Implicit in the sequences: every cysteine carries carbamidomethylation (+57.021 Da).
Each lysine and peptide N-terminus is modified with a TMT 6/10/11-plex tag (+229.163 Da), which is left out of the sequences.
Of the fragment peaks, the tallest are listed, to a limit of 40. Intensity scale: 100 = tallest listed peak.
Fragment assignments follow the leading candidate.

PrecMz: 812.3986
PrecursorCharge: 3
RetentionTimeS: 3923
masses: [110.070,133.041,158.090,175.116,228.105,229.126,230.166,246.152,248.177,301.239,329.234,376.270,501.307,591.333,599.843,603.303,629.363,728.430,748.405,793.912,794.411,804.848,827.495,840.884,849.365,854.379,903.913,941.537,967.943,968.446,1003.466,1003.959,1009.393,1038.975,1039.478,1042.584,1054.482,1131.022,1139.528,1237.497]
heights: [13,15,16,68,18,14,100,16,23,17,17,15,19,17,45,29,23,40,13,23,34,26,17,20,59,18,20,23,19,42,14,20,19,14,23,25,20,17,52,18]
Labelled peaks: 175.116 is y1; 246.152 is y2; 501.307 is y5; 629.363 is y6; 728.430 is y7; 827.495 is y8; 941.537 is y9; 1042.584 is y10; 599.843 is y11++; 793.912 is y14++; 329.234 is b1; 603.303 is b3; 849.365 is b5; 1009.393 is b6; 1237.497 is b8; 804.848 is b11++; 854.379 is b12++; 903.913 is b13++; 967.943 is b14++; 1003.466 is b15++; 1038.975 is b16++; 158.090 is y1-NH3; 229.126 is y2-NH3; 591.333 is y11-NH3++; 301.239 is a1; 133.041 is imm C(cam); 230.166 is cleaved tag; 794.411 is y14++ isotope; 968.446 is b14++ isotope; 1003.959 is b15++ isotope; 1039.478 is b16++ isotope
Candidate: VNCMDCLDRTNVVQAAIAR (99%)
Mods: only the fixed ones
Formula: C96[13C]4H172N31[15N]O32S3
Explained intensity: 82%
Protein's organism: Mus musculus
Observed mass: 2434.174 Da

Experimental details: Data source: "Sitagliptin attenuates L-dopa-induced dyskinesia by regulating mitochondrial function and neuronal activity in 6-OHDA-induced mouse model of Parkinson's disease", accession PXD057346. The origin of the sample is Mus musculus. The sample: run type: fraction series; material: striatum; mixed conditions: vehicle + L-dopa and sitagliptin + L-dopa; fraction: fraction 01. Enzymatic digestion was performed using trypsin. Fragmentation was carried out by HCD, with Orbitrap Exploris 240 as the instrument.